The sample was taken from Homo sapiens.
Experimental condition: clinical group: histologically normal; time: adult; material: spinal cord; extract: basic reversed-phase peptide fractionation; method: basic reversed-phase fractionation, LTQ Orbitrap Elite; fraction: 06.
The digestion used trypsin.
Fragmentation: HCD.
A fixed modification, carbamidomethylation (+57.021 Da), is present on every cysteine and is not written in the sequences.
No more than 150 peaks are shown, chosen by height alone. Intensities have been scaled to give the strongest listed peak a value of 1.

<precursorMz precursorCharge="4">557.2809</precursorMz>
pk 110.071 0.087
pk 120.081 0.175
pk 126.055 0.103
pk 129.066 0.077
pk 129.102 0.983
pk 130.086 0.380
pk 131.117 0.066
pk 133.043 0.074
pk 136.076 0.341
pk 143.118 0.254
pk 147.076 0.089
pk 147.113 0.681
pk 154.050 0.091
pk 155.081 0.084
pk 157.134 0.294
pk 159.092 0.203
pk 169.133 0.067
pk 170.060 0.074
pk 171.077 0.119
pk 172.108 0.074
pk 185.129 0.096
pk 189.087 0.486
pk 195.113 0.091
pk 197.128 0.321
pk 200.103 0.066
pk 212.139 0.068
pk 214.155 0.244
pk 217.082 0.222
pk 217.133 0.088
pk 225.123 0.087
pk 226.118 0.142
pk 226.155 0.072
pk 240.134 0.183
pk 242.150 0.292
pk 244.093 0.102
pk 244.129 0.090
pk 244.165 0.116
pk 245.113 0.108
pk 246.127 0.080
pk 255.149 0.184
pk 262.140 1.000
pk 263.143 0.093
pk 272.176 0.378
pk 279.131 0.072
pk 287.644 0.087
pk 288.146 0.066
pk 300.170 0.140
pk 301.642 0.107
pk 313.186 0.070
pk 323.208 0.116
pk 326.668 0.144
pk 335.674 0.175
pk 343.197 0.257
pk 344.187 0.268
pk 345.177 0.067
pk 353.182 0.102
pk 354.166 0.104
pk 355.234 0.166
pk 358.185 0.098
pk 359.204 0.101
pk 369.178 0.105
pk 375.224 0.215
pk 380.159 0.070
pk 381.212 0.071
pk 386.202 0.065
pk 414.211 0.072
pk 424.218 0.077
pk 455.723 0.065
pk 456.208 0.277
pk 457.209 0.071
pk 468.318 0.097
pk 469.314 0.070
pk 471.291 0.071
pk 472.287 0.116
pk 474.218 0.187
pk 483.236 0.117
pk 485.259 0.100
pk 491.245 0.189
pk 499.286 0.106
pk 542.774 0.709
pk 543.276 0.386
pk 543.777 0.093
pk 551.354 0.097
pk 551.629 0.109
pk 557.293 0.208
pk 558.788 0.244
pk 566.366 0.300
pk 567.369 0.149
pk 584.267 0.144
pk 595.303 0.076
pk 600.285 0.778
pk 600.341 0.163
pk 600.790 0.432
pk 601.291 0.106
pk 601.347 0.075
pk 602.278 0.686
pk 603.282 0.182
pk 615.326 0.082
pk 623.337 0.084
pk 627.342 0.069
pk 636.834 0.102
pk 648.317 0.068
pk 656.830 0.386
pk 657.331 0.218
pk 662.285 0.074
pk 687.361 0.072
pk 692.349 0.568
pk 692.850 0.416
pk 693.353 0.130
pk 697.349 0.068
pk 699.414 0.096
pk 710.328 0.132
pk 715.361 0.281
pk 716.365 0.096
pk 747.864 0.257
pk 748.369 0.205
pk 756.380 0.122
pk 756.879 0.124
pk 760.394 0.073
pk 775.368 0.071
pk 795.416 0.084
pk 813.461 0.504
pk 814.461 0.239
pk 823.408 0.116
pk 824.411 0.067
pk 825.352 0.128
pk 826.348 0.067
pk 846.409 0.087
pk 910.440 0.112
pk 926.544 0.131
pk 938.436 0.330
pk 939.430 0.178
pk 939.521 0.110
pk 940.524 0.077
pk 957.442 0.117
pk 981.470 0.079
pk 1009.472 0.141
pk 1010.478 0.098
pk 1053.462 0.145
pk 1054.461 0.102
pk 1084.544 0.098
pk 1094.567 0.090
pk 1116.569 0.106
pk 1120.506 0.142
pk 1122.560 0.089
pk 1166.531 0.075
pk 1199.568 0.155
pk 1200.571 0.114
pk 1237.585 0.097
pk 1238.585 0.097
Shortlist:
* SEKEQLQALN[Deamidated]DRFAGYIDK (very high)
Mods: deamidation on N10 | Intensity explained: 54% | Bond coverage: 14 of 18 | From protein: Neurofilament heavy polypeptide (NEFH, P12036)
Annotated peaks:
120.081: imm. F
129.066: internal-AG
129.102: y1-H2O
130.086: y1-NH3
136.076: imm. Y
147.113: y1
157.134: internal-AL-CO
172.108: internal-QA-CO
185.129: internal-AL
189.087: a2
200.103: internal-QA
214.155: internal-QL-CO
217.082: b2
242.150: internal-QL
244.129: y2-H2O
245.113: y2-NH3
262.140: y2
263.143: y2 M+1
301.642: b5 2+
313.186: internal-LQA
345.177: b3
358.185: b6 2+
375.224: y3
386.202: internal-KEQ
456.208: b4-H2O
457.209: b4-H2O M+1
474.218: b4
485.259: y8 2+
499.286: internal-KEQL
542.774: y9 2+
543.276: y9 2+ M+1
543.777: y9 2+ M+2
584.267: b5-H2O
595.303: y5
600.285: y10 2+
600.790: y10 2+ M+1
601.291: y10 2+ M+2
602.278: b5
603.282: b5 M+1
648.317: y11-NH3 2+
656.830: y11 2+
657.331: y11 2+ M+1
692.349: y12 2+
692.850: y12 2+ M+1
693.353: y12 2+ M+2
697.349: b6-H2O
715.361: b6
716.365: b6 M+1
747.864: y13-NH3 2+
748.369: y13-NH3 2+ M+1
756.380: y13 2+
756.879: y13 2+ M+1
1084.544: y9
1199.568: y10
1200.571: y10 M+1